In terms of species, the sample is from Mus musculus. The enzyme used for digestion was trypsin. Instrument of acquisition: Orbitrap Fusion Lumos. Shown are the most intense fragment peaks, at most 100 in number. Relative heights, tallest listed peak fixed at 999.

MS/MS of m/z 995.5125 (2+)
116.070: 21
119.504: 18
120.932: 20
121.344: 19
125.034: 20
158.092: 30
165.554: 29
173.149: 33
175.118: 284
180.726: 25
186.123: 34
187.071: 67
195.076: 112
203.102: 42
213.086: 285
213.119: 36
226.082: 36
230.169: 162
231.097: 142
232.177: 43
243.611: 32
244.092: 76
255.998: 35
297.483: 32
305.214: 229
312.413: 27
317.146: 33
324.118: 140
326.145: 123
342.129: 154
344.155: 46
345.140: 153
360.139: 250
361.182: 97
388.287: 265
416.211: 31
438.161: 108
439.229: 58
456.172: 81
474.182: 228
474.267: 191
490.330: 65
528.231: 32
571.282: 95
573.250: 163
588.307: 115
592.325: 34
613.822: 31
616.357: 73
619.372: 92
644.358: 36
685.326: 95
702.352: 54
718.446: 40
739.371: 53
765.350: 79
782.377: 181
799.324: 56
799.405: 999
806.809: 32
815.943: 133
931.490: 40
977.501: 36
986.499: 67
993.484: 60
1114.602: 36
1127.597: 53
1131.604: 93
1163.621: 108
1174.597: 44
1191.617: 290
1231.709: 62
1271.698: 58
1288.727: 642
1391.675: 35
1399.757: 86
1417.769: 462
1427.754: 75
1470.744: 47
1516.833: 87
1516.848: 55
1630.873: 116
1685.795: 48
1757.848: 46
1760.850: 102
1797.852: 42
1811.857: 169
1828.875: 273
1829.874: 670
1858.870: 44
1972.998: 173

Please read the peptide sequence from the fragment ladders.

The precursor has m/z 995.5125 and charge 2+, which gives a neutral mass of 1989.010 Da.

Beginning at water plus a proton (19.018), read the y ions from the C-terminus:
y1 175.118: +156.100 = R
y(n) 361.182: +186.064 = a gap, perhaps W, or A + D, or E + G
y(n) 474.267: +113.085 = L/I
y(n) 588.307: +114.040 = N
y(n) 702.352: +114.045 = N
y(n) 799.405: +97.053 = P
y(n) 1231.709: +432.304 = K(+304.21)
y(n) 1288.727: +57.018 = G
y(n) 1417.769: +129.042 = E
y(n) 1516.833: +99.064 = V
y(n) 1630.873: +114.040 = N
The last y ion falls 359.14 short of MH+, which corresponds to an unread stretch

b ladder (N-terminus first), start = proton (1.007):
b2 231.097: +230.090 = a gap, perhaps E + T, or M + V
b3 360.139: +129.042 = E
b4 474.182: +114.043 = N
b5 573.250: +99.068 = V
b(n) 1191.617: +618.367 = a gap, perhaps K(+304.21) + W

Result: <230.090>ENVEGK[+304.2071]PNNL<186.064>R, incomplete where a mass is shown. Leu and Ile weigh the same, so both are written L.

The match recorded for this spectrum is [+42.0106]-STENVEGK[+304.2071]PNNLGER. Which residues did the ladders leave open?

Gap 230.090 -> [+42.0106]-ST (230.090)
Gap 186.064 -> GE (186.064)
Calculated mass 1989.009 Da; observed 1989.010 Da.

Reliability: 99%
Ions assigned:
- y7, 799.41
- y9, 1288.73
- y10, 1417.77
- b8, 1191.62
- b2-H2O, 213.09
- y1, 175.12
- b3, 360.14
- tag ion, 305.21
- b4, 474.18
- y4, 474.27
- y7-NH3, 782.38
- b5, 573.25
- b3-H2O, 342.13
- internal TEN, 345.14
- b2, 231.10
- y12++, 815.94
- internal PNN, 326.15
- y12, 1630.87
- y5, 588.31
- a8, 1163.62
- y3, 361.18
- y5-NH3, 571.28
- y6-NH3, 685.33
- internal EGK[+304.2071], 619.37
- y11, 1516.83
- y10-H2O, 1399.76
- b4-H2O, 456.17
- internal EN, 244.09
- y8++, 616.36
- internal EG, 187.07
- p-H2O++, 986.50
- internal GK[+304.2071], 490.33
- y8, 1231.71
- y9-NH3, 1271.70
- internal PNNL, 439.23
- y6, 702.35
- y3-NH3, 344.16
- b8-NH3, 1174.60
- a2, 203.10
- internal VEGK[+304.2071], 718.45
- internal EN-H2O, 226.08
- y1-NH3, 158.09